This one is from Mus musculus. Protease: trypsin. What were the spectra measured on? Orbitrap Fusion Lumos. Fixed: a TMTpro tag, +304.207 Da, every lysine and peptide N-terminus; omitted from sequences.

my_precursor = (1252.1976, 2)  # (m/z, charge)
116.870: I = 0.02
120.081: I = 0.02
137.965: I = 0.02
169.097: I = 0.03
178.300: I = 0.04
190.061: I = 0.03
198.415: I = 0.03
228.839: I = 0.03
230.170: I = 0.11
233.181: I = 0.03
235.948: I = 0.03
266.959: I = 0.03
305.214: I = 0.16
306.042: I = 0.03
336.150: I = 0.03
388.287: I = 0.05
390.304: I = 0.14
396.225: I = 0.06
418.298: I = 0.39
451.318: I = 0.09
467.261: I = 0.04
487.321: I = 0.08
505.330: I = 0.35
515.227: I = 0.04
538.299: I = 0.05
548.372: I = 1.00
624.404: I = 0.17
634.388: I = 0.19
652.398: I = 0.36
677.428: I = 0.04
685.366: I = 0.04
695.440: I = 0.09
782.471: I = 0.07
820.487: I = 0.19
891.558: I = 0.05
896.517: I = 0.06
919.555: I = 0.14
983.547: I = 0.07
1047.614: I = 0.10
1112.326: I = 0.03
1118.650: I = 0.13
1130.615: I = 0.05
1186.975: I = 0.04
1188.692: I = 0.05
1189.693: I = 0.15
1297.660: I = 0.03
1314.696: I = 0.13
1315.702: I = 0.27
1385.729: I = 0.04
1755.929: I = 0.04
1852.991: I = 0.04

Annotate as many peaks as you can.
120.081: imm. F
169.097: int. PA
305.214: intact tag
390.304: a1
396.225: int. PAVQ
418.298: b1
451.318: y1
467.261: int. PAVQA
487.321: b2-H2O
505.330: b2
538.299: int. PAVQAA
548.372: y2
624.404: a3
634.388: b3-H2O
652.398: b3
677.428: y3-H2O
695.440: y3
782.471: y4
820.487: b5
891.558: a6
896.517: y5
919.555: b6
983.547: y6
1047.614: b7
1118.650: b8
1130.615: y7
1189.693: b9
1314.696: y9
1385.729: y10

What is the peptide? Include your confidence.
ISFPAVQAAPSFSNSFPK
Chance of being right: 0.99

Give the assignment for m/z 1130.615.
What appears at m/z 1130.615 is y7, namely the last 7 residues (FSNSFPK), charge 1+.

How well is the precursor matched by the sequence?
m/z (calc) = 1252.1957; error = +1.5 ppm.